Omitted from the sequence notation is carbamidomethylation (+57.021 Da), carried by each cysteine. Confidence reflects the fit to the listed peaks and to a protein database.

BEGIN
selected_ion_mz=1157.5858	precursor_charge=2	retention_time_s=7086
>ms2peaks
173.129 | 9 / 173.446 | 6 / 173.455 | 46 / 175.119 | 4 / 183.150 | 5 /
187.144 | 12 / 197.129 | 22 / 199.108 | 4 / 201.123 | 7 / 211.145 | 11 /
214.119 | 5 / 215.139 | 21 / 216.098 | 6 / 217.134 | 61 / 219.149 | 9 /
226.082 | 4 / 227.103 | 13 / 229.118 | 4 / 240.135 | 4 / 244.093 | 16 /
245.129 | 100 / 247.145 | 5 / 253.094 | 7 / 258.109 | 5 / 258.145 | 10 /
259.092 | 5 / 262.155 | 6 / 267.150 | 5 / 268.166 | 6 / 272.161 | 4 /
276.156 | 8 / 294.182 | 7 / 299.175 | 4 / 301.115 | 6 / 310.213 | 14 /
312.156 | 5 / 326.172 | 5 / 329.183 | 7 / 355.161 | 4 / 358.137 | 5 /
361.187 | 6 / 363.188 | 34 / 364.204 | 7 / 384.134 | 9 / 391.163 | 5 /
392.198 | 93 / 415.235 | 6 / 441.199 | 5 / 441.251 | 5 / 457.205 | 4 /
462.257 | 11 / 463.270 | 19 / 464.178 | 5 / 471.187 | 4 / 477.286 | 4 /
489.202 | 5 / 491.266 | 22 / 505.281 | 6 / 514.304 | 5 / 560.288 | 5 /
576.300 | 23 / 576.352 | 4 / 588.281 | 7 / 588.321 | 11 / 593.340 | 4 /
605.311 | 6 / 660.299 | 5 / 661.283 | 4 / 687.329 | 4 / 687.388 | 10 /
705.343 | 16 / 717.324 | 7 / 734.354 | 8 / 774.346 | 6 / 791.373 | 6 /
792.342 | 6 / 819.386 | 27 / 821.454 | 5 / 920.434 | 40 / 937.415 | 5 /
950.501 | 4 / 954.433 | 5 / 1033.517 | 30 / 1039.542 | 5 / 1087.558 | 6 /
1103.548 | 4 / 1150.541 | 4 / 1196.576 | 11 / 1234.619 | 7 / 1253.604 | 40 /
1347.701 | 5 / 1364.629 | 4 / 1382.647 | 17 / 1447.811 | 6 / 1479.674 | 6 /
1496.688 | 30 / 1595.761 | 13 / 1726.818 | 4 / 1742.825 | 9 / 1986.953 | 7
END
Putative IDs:
#1 LTIPFFVNEGYLTNENVSEK: 99%
Elemental formula: C106H160N24O34 | Calculated monoisotopic mass: 2313.1529 Da | Intensity explained: 49% | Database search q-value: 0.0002 | Species: Fusobacterium nucleatum | Observed mass: 2313.157 Da | Order taken from the database: L1-T2, P4-F5, E19-K20
Annotation: 276.156 -> y2 | 363.188 -> y3 | 462.257 -> y4 | 576.300 -> y5 | 705.343 -> y6 | 819.386 -> y7 | 920.434 -> y8 | 1033.517 -> y9 | 1196.576 -> y10 | 1253.604 -> y11 | 1382.647 -> y12 | 1496.688 -> y13 | 1595.761 -> y14 | 1742.825 -> y15 | 1986.953 -> y17 | 215.139 -> b2 | 258.145 -> y2-H2O | 687.329 -> y6-H2O | 1364.629 -> y12-H2O | 1479.674 -> y13-NH3 | 197.129 -> b2-H2O | 310.213 -> b3-H2O | 187.144 -> a2 | 301.115 -> NEG internal | 329.183 -> LTN internal | 358.137 -> NEN internal | 361.187 -> FVN internal | 392.198 -> PFF internal | 457.205 -> NENV internal | 464.178 -> NEGY internal | 491.266 -> PFFV internal | 505.281 -> IPFF internal | 605.311 -> PFFVN internal | 734.354 -> PFFVNE internal

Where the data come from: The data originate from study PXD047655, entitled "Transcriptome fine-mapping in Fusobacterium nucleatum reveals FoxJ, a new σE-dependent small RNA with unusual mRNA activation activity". The biological source of the sample is Fusobacterium nucleatum subsp. nucleatum ATCC 23726. Conditions of this sample: strain: ATCC 23726; material: cells; genome: NZ_CP028109.1. Digestion enzyme: trypsin. The spectra come from Orbitrap Fusion, and fragmentation was by HCD.